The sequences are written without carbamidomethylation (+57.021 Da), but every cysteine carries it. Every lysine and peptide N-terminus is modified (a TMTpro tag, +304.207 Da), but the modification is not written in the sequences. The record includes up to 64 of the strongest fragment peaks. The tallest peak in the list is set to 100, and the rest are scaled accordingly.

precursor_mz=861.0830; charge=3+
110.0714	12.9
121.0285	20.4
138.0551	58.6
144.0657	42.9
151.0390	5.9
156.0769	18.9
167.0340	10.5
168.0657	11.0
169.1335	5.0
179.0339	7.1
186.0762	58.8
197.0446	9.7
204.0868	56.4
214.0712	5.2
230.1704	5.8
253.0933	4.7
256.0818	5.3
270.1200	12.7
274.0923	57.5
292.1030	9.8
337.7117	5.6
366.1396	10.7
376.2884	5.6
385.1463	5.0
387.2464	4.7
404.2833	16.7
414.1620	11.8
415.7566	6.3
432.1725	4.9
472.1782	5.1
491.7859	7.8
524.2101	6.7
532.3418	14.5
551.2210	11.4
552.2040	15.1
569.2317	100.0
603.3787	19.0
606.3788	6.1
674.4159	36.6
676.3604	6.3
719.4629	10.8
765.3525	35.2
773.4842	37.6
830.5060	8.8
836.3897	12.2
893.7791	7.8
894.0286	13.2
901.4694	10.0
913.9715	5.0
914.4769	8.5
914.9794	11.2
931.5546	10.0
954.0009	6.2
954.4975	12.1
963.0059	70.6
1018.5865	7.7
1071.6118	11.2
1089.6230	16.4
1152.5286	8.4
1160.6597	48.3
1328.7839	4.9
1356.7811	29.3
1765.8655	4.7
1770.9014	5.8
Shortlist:
1. VQAAVGTSAAPVPSDNH + O-linked sugar of composition HexNAc1Hex1NeuAc1 (+656.228 Da) (site open), fairly high
Interpreted peaks:
110.0714	12.9 <immonium H>
121.0285	20.4 <unassigned>
138.0551	58.6 <ox HexNAc fragment>
144.0657	42.9 <ox HexNAc fragment>
151.0390	5.9 <unassigned>
156.0769	18.9 <y(1)>
167.0340	10.5 <unassigned>
168.0657	11.0 <ox HexNAc-2H2O>
169.1335	5.0 <unassigned>
179.0339	7.1 <unassigned>
186.0762	58.8 <ox HexNAc-H2O>
197.0446	9.7 <unassigned>
204.0868	56.4 <ox HexNAc>
214.0712	5.2 <unassigned>
230.1704	5.8 <unassigned>
253.0933	4.7 <y(2)-NH3>
256.0818	5.3 <unassigned>
270.1200	12.7 <y(2)>
274.0923	57.5 <ox NeuAc-H2O>
292.1030	9.8 <ox NeuAc>
337.7117	5.6 <unassigned>
366.1396	10.7 <ox HexHexNAc>
376.2884	5.6 <a(1)>
385.1463	5.0 <y(3)>
387.2464	4.7 <unassigned>
404.2833	16.7 <b(1)>
414.1620	11.8 <int(PSDN)>
415.7566	6.3 <unassigned>
432.1725	4.9 <unassigned>
472.1782	5.1 <y(4)>
491.7859	7.8 <unassigned>
524.2101	6.7 <unassigned>
532.3418	14.5 <b(2)>
551.2210	11.4 <y(5)-H2O>
552.2040	15.1 <y(5)-NH3>
569.2317	100.0 <y(5)>
603.3787	19.0 <b(3)>
606.3788	6.1 <unassigned>
674.4159	36.6 <b(4)>
676.3604	6.3 <unassigned>
719.4629	10.8 <unassigned>
765.3525	35.2 <y(7)>
773.4842	37.6 <b(5)>
830.5060	8.8 <b(6)>
836.3897	12.2 <y(8)>
893.7791	7.8 <unassigned>
894.0286	13.2 <unassigned>
901.4694	10.0 <unassigned>
913.9715	5.0 <unassigned>
914.4769	8.5 <unassigned>
914.9794	11.2 <unassigned>
931.5546	10.0 <b(7)>
954.0009	6.2 <unassigned>
954.4975	12.1 <unassigned>
963.0059	70.6 <Y0 2+>
1018.5865	7.7 <b(8)>
1071.6118	11.2 <b(9)-H2O>
1089.6230	16.4 <b(9)>
1152.5286	8.4 <y(12)>
1160.6597	48.3 <b(10)>
1328.7839	4.9 <a(12)>
1356.7811	29.3 <b(12)>
1765.8655	4.7 <unassigned>
1770.9014	5.8 <unassigned>

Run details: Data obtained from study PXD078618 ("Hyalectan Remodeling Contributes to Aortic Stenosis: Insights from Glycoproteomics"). The material is from Homo sapiens. Sample details: material: aortic valve leaflet; extract: guanidine HCl extract, glycopeptide enriched (HILIC-Z); multiplexed groups: control valve, noncalcified and calcified regions of diseased valve, pooled reference. Protein digestion was performed with trypsin. Fragmentation by HCD; spectra measured on Orbitrap Ascend.